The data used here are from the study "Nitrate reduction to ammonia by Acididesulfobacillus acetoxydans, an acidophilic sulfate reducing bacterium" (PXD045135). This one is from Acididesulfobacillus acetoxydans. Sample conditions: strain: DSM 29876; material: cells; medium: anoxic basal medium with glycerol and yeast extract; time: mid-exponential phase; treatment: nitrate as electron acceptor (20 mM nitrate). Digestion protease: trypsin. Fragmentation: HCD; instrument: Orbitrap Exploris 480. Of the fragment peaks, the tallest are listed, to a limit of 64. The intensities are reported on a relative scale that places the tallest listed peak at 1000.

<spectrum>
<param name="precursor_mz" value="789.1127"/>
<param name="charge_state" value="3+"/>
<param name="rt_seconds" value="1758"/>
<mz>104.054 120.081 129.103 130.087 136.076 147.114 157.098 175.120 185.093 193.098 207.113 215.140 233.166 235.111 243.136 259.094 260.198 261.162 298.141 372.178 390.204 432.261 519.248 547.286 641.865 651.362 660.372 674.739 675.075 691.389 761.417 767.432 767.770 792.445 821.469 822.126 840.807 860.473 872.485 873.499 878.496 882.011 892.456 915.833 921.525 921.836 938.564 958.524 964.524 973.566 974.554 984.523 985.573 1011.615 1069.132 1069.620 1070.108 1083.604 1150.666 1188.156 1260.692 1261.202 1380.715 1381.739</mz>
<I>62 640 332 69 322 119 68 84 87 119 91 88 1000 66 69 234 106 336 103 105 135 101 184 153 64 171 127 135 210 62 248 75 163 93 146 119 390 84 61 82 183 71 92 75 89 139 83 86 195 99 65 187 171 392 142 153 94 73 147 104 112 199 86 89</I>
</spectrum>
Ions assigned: 175.120 is y1; 651.362 is y5; 821.469 is y7; 984.523 is y8; 1083.604 is y9; 1380.715 is y12; 872.485 is b8; 985.573 is b9; 641.865 is b12²⁺; 691.389 is b13²⁺; 792.445 is b15-H2O²⁺; 136.076 is Imm-Y
Possible peptides:
  VKHPAPELLPEAVYGLPELHR (confidence 90%)
Modifications: none | Precursor error: +8.8 ppm | Matched intensity: 15% | Bond coverage: 7 of 20 | Source protein: N-acetyl-gamma-glutamyl-phosphate reductase (argC, A0A8S0Y235) | Protein positions: 112-132 | Organism: Acididesulfobacillus acetoxydans | Order not shown by the fragments: V1-L8, P10-A12, G15-L16, P17-H20